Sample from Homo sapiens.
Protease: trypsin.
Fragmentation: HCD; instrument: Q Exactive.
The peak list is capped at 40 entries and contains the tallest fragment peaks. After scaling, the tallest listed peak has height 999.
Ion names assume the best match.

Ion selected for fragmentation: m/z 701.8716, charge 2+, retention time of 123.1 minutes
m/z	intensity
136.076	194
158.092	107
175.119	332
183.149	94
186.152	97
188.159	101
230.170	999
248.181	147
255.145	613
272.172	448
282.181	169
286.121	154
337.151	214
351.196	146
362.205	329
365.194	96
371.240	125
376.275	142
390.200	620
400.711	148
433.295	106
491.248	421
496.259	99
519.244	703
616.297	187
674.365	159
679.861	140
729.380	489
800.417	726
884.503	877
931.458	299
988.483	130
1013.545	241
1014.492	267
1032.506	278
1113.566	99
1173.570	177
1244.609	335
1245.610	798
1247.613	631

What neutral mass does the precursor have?
Using (m/z − 1.00728) × 2, the mass is 1401.729 Da.

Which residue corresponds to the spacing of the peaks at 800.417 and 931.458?
The gap is 131.041, which matches methionine (M), residue mass 131.040.

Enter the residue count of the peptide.
Residues: 10.

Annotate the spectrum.
  175.119 y1 +R
  272.172 y2 +P
  371.240 y3 +V
  674.365 y6 +AMT
  884.503 y8 +PI
  1013.545 y9 +E
  390.200 b1 +[TMT6plex]-C[Carbamidomethyl]
  519.244 b2 +E
  616.297 b3 +P
  729.380 b4 +I
  800.417 b5 +A
  931.458 b6 +M
  1032.506 b7 +T
  158.092 y1-NH3
  255.145 y2-NH3
  1014.492 b7-H2O
  1113.566 b8-H2O
  362.205 a1
  491.248 a2
  282.181 int PIA
  230.170 cleaved tag

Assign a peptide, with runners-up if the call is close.
[TMT6plex]-C[Carbamidomethyl]EPIAMTVPR
Match probability: 99%
Also possible: none found

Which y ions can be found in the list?
y1, y2, y3, y6, y8 and y9.

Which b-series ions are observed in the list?
b1, b2, b3, b4, b5, b6 and b7.